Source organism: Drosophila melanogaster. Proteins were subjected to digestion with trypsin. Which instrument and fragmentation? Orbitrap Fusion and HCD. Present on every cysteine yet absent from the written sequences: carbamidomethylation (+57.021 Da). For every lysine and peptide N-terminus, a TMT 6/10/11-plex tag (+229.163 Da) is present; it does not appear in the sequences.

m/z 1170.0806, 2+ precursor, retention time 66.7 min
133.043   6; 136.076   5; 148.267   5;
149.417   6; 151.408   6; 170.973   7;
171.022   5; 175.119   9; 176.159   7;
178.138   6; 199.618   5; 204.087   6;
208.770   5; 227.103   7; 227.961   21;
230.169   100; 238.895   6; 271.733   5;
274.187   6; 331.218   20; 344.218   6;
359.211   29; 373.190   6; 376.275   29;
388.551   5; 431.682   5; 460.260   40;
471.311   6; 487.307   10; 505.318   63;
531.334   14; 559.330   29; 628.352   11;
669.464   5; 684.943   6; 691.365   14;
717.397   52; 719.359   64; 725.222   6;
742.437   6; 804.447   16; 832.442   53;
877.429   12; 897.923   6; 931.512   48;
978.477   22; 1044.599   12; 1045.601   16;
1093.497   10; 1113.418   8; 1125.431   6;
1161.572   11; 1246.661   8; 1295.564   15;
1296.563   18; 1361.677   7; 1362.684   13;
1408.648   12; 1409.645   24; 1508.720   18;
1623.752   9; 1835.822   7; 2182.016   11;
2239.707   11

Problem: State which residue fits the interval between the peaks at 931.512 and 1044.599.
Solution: The gap equals 113.087 and corresponds to leucine or isoleucine (L/I), which has a residue mass of 113.084.

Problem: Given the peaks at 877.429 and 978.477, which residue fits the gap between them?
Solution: Gap: 101.048 | Match: threonine (T) | Residue mass: 101.048

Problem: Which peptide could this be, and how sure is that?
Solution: {"ETVCIVLSDDTCPDEK": 0.99}

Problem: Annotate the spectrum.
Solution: 133.043 is Imm-C(cam) | 230.169 is tag ion | 331.218 is a(1) | 359.211 is b(1) | 373.190 is internal VCI | 376.275 is y(1) | 460.260 is b(2) | 487.307 is y(2)-H2O | 505.318 is y(2) | 531.334 is a(3) | 559.330 is b(3) | 691.365 is a(4) | 717.397 is y(4) | 719.359 is b(4) | 804.447 is a(5) | 832.442 is b(5) | 877.429 is y(5) | 931.512 is b(6) | 978.477 is y(6) | 1044.599 is b(7) | 1045.601 is b(7) isotope | 1093.497 is y(7) | 1161.572 is prec-NH3++ | 1246.661 is b(9) | 1295.564 is y(9) | 1296.563 is y(9) isotope | 1361.677 is b(10) | 1408.648 is y(10)

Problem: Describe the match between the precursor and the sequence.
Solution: The calculated m/z comes out at 1170.0792, for an error of +1.2 ppm.

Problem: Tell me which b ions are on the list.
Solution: b1, b2, b3, b4, b5, b6, b7, b9 and b10.